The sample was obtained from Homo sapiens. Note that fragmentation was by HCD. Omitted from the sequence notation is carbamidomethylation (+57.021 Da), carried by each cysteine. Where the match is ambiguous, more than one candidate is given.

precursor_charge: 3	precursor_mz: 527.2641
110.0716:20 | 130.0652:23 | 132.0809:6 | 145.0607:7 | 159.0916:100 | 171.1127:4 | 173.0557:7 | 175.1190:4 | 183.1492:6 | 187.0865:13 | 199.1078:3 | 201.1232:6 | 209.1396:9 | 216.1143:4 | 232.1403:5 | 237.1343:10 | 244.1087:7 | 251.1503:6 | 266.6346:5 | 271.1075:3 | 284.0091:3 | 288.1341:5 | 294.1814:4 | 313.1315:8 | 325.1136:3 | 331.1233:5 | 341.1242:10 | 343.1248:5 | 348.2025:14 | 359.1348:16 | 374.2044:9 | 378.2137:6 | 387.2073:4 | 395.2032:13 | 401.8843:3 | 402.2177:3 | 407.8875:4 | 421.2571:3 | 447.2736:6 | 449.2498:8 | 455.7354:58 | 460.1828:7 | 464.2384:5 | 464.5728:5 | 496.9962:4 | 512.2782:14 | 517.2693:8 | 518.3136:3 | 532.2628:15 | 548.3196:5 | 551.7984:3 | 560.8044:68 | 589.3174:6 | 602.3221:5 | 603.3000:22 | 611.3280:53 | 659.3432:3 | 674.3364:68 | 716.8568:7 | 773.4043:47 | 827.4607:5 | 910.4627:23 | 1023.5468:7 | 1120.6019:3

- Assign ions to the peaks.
  175.1190 (y1), 232.1403 (y2), 395.2032 (y3), 532.2628 (y4), 266.6346 (y4++), 603.3000 (y5), 674.3364 (y6), 773.4043 (y7), 387.2073 (y7++), 910.4627 (y8), 455.7354 (y8++), 1023.5468 (y9), 512.2782 (y9++), 1120.6019 (y10), 560.8044 (y10++), 611.3280 (y11++), 407.8875 (y11+++), 173.0557 (b2), 359.1348 (b3), 460.1828 (b4), 602.3221 (y11-H2O++), 341.1242 (b3-H2O), 145.0607 (a2), 171.1127 (VA internal), 199.1078 (TP internal), 209.1396 (HV-CO internal), 216.1143 (GW-CO internal), 237.1343 (HV internal), 244.1087 (GW internal), 251.1503 (LH internal), 288.1341 (WT internal), 348.2025 (PLH internal), 421.2571 (LHVA internal), 447.2736 (PLHV internal), 449.2498 (TPLH internal), 110.0716 (Imm-H), 159.0916 (Imm-W)

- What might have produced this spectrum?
  DGWTPLHVAAHYGR (confident)